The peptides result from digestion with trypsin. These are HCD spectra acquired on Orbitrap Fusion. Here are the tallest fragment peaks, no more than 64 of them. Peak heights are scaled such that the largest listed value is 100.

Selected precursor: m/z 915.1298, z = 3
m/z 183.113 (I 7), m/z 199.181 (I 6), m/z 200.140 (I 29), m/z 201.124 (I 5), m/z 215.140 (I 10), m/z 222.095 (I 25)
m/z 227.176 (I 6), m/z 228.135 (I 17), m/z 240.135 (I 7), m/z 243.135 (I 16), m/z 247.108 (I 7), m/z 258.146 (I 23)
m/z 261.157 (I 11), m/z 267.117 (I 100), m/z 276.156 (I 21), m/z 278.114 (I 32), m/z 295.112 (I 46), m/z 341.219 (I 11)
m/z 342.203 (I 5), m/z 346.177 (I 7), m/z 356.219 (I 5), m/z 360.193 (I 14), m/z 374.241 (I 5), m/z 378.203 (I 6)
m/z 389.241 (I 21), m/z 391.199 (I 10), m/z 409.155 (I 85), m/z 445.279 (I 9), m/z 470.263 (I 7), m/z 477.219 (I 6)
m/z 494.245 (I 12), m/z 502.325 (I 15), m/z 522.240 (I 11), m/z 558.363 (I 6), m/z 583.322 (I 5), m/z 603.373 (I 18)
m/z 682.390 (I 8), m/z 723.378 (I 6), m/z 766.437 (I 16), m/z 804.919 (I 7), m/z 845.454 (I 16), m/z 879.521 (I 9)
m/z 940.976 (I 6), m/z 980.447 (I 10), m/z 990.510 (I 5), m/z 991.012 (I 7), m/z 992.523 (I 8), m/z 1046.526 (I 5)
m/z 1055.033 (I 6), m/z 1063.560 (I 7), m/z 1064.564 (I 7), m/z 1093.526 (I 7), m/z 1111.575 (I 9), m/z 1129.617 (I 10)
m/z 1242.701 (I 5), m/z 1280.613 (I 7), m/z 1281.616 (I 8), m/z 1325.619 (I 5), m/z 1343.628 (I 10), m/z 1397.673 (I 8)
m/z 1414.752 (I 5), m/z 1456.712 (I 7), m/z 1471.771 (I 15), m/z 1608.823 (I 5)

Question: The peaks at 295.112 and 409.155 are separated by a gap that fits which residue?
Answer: That is a gap of 114.043, so it matches asparagine (N) (residue mass 114.043).

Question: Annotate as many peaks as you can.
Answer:
276.16  y2 +EK
389.24  y3 +I
502.33  y4 +L
603.37  y5 +T
766.44  y6 +Y
879.52  y7 +L
1129.62  y9 +SY
1242.70  y10 +I
1414.75  y12 +GD
1471.77  y13 +G
1608.82  y14 +H
804.92  y14 2+
940.98  y17 2+ +ANS
990.51  y18 2+ +V
1055.03  y19 2+ +E
1111.58  y20 2+ +L
295.11  b2 +MY
409.16  b3 +N
522.24  b4 +I
258.15  y2-H2O
1046.53  y19-NH3 2+
267.12  a2
494.25  a4
183.11  int. IS-H2O
199.18  int. IL-CO
200.14  int. NI-CO
201.12  int. IS
215.14  int. TL
227.18  int. IL
228.14  int. NI
243.14  int. LE
278.11  int. YN
341.22  int. NIL
342.20  int. LEV
356.22  int. ILE
360.19  int. LYT-H2O
378.20  int. LYT
391.20  int. YNI
470.26  int. NILE
991.01  y18 2+ 13C

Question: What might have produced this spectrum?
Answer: MYNILEVANSHGGDISYLYTLIEK (0.99)

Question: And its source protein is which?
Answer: Cytidylyltransferase (spsF, D5RFG0), residues 3 to 26.